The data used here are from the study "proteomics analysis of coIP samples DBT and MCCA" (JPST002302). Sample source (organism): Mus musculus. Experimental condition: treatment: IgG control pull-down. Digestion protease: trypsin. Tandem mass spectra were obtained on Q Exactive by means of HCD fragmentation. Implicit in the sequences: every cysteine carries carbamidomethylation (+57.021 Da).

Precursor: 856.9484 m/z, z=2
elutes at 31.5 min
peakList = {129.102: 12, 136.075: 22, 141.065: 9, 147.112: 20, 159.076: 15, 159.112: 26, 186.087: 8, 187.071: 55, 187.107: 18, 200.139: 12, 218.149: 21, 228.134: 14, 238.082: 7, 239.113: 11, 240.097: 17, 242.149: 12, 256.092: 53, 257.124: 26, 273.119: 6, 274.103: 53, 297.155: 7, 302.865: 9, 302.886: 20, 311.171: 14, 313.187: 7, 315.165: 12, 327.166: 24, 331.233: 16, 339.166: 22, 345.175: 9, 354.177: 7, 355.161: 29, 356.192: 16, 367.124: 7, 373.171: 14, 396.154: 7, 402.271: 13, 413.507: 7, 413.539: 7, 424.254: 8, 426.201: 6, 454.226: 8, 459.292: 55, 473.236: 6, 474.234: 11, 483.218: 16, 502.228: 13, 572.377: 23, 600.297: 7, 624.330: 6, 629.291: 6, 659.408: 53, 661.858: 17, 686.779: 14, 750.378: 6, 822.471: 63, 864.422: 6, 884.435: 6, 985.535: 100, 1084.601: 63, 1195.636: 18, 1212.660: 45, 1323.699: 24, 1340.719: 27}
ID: GQ(deam)SVQQVYYSIGALAK [secure, 98%]
Mods: deamidation on Q2; Mass error: +2.4 ppm; Matched intensity: 79%; Protein match: Myosin-6 (Myh6, Q02566); Location: 415-430; Taxon: Mus musculus
Marked peaks: [(985.535, "y9"), (822.471, "y8"), (1084.601, "y10"), (459.292, "y5"), (187.071, "b2"), (659.408, "y7"), (256.092, "b3-H2O"), (274.103, "b3"), (1212.660, "y11"), (355.161, "b4-H2O"), (1340.719, "y12"), (257.124, "int. QQ"), (159.112, "int. SV-CO"), (1323.699, "y12-NH3"), (572.377, "y6"), (136.075, "imm Y"), (218.149, "y2"), (147.112, "y1"), (187.107, "int. SV"), (1195.636, "y11-NH3"), (661.858, "y12-H2O^2"), (483.218, "b5-H2O"), (331.233, "y3"), (356.192, "int. VQQ"), (159.076, "a2"), (373.171, "b4"), (228.134, "int. VQ"), (402.271, "y4"), (129.102, "y1-H2O"), (315.165, "int. SVQ"), (242.149, "int. IGA"), (200.139, "y2-H2O"), (345.175, "a4"), (297.155, "int. SVQ-H2O"), (313.187, "int. GALA"), (426.201, "int. VYY"), (629.291, "b6")]